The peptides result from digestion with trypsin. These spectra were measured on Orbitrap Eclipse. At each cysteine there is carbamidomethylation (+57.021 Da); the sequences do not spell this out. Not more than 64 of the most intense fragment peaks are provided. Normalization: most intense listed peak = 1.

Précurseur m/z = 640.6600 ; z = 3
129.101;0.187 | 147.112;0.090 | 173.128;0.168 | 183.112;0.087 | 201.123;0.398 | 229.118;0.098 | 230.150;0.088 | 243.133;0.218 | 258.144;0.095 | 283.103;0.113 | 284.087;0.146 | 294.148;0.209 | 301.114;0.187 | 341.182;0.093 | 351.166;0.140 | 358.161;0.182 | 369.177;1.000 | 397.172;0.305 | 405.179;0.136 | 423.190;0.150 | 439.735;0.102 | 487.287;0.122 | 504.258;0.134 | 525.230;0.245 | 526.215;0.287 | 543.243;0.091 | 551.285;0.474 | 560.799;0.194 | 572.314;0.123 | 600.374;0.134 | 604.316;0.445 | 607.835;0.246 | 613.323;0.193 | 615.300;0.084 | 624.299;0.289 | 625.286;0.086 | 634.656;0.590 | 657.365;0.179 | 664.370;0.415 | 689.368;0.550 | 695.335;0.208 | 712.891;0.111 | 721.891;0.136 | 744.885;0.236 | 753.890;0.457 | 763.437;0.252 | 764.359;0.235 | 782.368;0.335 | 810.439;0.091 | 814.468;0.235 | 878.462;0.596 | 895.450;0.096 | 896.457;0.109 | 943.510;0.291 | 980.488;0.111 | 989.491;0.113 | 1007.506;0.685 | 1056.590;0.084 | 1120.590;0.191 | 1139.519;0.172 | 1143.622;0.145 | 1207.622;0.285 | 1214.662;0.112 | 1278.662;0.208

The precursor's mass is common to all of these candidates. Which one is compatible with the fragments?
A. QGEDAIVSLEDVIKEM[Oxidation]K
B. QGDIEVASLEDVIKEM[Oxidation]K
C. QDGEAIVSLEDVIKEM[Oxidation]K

B
Matched b and y ions stand at 15 for A, 21 for B and 17 for C.

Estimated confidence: almost certain, 99%
Marked peaks: 1007.506 is y8, 878.462 is y7, 634.656 is parent-H2O³⁺, 689.368 is y12²⁺, 551.285 is y4, 753.890 is y13²⁺, 604.316 is y10²⁺, 664.370 is y5, 201.123 is internal SL, 782.368 is b8-H2O, 397.172 is b4-NH3, 943.510 is y8-CH4SO, 624.299 is b6-H2O, 526.215 is b5-NH3, 1207.622 is y10, 763.437 is y6, 525.230 is b5-H2O, 744.885 is y13-H2O²⁺, 814.468 is y7-CH4SO, 243.133 is internal IE, 294.148 is y2, 695.335 is b7-H2O, 1278.662 is y11, 560.799 is y9²⁺, 1120.590 is y9, 129.101 is y1-H2O, 301.114 is b3, 358.161 is internal DIE, 657.365 is y12-CH4SO²⁺, 1139.519 is b11-H2O, 173.128 is internal SL-CO, 423.190 is y3, 284.087 is b3-NH3, 1143.622 is y10-CH4SO, 405.179 is y3-H2O, 721.891 is y13-CH4SO²⁺, 504.258 is y8²⁺, 600.374 is y5-CH4SO, 572.314 is y10-CH4SO²⁺, 487.287 is y4-CH4SO, 989.491 is y8-H2O, 283.103 is b3-H2O, 1214.662 is y11-CH4SO, 896.457 is y16²⁺, 439.735 is y7²⁺, 229.118 is internal DI, 895.450 is b9-H2O, 258.144 is internal KE, 810.439 is y14²⁺, 543.243 is b5, 147.112 is y1, 230.150 is y2-CH4SO, 183.112 is internal SL-H2O, 625.286 is b6-NH3, 1056.590 is y9-CH4SO